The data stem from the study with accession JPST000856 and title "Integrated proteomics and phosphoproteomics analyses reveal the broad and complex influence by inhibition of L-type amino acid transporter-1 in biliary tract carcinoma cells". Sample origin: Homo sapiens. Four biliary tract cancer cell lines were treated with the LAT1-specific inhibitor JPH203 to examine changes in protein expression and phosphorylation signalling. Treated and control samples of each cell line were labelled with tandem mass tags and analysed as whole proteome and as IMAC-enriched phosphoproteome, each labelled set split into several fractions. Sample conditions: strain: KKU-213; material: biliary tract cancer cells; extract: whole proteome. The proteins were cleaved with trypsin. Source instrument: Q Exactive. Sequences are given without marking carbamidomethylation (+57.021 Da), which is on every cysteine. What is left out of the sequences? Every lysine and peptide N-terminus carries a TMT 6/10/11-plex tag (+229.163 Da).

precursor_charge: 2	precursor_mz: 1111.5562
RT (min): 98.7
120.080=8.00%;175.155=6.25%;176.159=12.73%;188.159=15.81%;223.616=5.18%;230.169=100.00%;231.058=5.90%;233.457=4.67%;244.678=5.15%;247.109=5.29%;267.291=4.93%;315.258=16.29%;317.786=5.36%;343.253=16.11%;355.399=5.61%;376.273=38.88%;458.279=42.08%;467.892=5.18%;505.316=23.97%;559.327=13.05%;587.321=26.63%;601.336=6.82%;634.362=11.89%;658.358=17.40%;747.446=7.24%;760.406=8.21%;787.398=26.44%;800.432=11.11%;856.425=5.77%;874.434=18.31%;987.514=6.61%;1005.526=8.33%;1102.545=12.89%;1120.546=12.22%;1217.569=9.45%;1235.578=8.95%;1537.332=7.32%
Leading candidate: IDEAESLN[Deamidated]DEELEEK
Estimated confidence: 99%
Lower-ranked matches: -
Modified residues: deamidation on N8 | Precursor mass error: +3.9 ppm | Bond coverage: 13 of 14 | Protein match: SWI/SNF-related matrix-associated actin-dependent regulator of chromatin subfamily A member 5 (SMARCA5, O60264) | Location: 820-834 | Organism: Homo sapiens
Ions assigned: 230.169 = intact tag | 231.058 = internal N[Deamidated]D | 315.258 = a(1)+ | 343.253 = b(1)+ | 376.273 = y(1)+ | 458.279 = b(2)+ | 505.316 = y(2)+ | 559.327 = a(3)+ | 587.321 = b(3)+ | 634.362 = y(3)+ | 658.358 = b(4)+ | 747.446 = y(4)+ | 787.398 = b(5)+ | 856.425 = b(6)-H2O+ | 874.434 = b(6)+ | 987.514 = b(7)+ | 1005.526 = y(6)+ | 1102.545 = b(8)+ | 1120.546 = y(7)+ | 1217.569 = b(9)+ | 1235.578 = y(8)+